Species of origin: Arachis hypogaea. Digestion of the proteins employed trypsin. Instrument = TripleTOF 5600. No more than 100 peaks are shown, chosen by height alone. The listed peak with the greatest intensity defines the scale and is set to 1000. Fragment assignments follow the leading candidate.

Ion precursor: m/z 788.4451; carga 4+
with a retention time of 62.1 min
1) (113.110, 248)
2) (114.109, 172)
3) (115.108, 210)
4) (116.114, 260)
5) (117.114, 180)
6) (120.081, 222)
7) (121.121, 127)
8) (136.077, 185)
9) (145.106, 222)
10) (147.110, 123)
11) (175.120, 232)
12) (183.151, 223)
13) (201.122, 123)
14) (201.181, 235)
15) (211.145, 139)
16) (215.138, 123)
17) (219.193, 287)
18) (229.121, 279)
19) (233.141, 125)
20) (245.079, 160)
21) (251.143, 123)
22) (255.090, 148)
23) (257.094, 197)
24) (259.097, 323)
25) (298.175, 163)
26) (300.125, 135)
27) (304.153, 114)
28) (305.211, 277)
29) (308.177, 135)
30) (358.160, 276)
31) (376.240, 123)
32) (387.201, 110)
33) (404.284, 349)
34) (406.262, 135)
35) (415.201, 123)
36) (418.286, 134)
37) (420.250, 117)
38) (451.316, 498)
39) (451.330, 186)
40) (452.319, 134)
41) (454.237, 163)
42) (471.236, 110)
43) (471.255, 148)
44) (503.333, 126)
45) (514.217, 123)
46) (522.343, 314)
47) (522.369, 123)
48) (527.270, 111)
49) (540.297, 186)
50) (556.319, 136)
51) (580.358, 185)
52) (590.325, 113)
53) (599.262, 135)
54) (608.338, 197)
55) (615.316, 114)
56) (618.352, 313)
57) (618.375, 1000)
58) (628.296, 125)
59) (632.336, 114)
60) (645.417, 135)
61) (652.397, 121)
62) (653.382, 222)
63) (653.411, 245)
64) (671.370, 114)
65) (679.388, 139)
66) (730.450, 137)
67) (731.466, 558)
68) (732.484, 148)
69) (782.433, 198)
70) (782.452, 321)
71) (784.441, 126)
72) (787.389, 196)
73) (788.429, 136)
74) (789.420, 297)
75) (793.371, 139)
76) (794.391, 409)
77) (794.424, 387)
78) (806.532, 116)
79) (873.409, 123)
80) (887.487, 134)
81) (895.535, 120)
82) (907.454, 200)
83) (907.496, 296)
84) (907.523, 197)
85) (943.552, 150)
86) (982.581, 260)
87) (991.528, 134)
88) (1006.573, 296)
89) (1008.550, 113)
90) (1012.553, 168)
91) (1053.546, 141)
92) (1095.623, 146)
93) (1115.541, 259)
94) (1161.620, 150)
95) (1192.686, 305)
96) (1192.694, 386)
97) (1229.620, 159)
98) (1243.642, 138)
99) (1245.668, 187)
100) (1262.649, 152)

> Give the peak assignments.
451.316 (y1 +K[+304.2054]) | 782.433 (y4 +EMA) | 895.535 (y5 +I) | 1095.623 (y7 +IS) | 1192.694 (y8 +P) | 653.382 (y9++ +L) | 404.284 (b1 +[+304.2054]-V) | 618.375 (b3 +VN[+0.9840]) | 731.466 (b4 +I) | 943.552 (b6 +PN[+0.9840]) | 1161.620 (b8 +SM) | 1262.649 (b9 +T) | 1012.553 (b7-H2O) | 298.175 (int. PIS) | 358.160 (int. LDE) | 305.211 (cleaved tag) | 113.110 (reporter) | 114.109 (reporter) | 115.108 (reporter) | 116.114 (reporter) | 117.114 (reporter) | 121.121 (reporter) | 452.319 (y1 isotope)

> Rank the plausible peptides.
#1 [+304.2054]-VVN[+0.9840]IPN[+0.9840]SMTILDELLPISIEMAK[+304.2054] (prob. 95%)

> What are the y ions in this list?
y1, y4, y5, y7, y8 and y9.

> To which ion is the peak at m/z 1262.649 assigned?
Assignment for m/z 1262.649: b9, i.e. the first 9 residues (VVNIPNSMT), charge 1+.

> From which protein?
UDP-glucose 4,6-dehydratase (Ahy_A07g037085, A0A445CHU1), residues 574 to 596; the same sequence is also encoded elsewhere (other genes: 3).

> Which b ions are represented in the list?
b1, b3, b4, b6, b8 and b9.